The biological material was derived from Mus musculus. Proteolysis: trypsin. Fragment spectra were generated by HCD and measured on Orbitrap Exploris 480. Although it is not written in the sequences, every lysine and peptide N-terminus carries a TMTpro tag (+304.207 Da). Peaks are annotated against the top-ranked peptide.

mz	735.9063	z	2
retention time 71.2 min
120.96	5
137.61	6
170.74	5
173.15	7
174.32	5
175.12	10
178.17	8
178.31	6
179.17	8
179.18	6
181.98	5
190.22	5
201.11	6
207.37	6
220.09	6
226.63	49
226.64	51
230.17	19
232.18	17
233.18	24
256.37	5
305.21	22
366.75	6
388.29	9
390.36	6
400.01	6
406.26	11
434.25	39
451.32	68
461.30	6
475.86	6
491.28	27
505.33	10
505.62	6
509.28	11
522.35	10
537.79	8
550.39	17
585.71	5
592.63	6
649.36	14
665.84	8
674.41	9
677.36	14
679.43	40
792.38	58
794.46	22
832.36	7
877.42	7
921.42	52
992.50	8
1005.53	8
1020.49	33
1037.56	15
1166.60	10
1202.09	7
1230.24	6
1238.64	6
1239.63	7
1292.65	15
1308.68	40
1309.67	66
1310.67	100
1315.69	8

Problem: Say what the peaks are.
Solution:
y1 +K 451.32
y2 +V 550.39
y3 +E 679.43
y4 +D 794.46
y6 +GW 1037.56
b1 +E 434.25
b2 +G 491.28
b3 +W 677.36
b4 +D 792.38
b5 +E 921.42
b6 +V 1020.49
a1 406.26
a3 649.36
a6 992.50
intact tag 305.21

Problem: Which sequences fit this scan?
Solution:
1. EGWDEVK: 0.99

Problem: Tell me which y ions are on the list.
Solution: y1, y2, y3, y4 and y6.

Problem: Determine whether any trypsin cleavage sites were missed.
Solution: Zero missed sites.

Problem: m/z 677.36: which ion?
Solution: m/z 677.36 is due to b3, that is, the first 3 residues (EGW), charge 1+.